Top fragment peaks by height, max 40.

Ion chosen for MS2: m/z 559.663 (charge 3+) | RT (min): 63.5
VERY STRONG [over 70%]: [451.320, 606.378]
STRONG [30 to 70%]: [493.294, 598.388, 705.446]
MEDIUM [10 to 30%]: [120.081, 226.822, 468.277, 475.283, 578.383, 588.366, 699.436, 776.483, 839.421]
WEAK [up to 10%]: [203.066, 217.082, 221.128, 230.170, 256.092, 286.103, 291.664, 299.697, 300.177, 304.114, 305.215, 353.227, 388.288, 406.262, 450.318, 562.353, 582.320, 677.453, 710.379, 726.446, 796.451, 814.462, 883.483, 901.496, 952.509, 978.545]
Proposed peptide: [+304.2071]-TSIVASDTFK[+304.2071] (99%)
Mods: a TMTpro tag on the N-terminus and a TMTpro tag on K10
Elemental formula: C63[13C]14H127N13[15N]4O23
Explained intensity: 81%
Bond coverage: 9 of 9
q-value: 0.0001
From protein: diguanylate cyclase (Bd0742, Q6MPU8)
Position in protein: 24-33
Order taken from the database: none
Explained peaks:
b3	606.378
y1	451.320
b4	705.446
b2	493.294
y2	598.388
a3	578.383
imm F	120.081
b5	776.483
y3	699.436
b3-H2O	588.366
b2-H2O	475.283
b1	406.262
tag ion	305.215
y4	814.462
y2++	299.697
int SDT-H2O	286.103
y5	901.496
a4	677.453
b7	978.545
int DT	217.082
int SDT	304.114
int SD	203.066
y4-H2O	796.451
y5-H2O	883.483
Likely also present: [+304.2071]-YNQELFQK[+304.2071], 3+, precursor 559.99. Ions: b2 582.320, b3 710.379, y3 726.446, b4 839.421, b5 952.509

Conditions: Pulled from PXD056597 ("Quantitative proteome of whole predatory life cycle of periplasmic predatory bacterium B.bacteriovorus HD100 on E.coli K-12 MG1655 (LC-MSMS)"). Sample: Bdellovibrio bacteriovorus HD100. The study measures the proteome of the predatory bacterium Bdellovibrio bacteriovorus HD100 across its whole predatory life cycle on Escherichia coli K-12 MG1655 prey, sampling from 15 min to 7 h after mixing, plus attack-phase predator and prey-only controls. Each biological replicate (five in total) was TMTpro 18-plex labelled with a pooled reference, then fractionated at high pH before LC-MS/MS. The sample: strain: HD100 and K-12 MG1655; material: cell pellet; genotype: wild type; medium: Ca/HEPES buffer. Digest: trypsin. Acquisition was done on Orbitrap Fusion Lumos.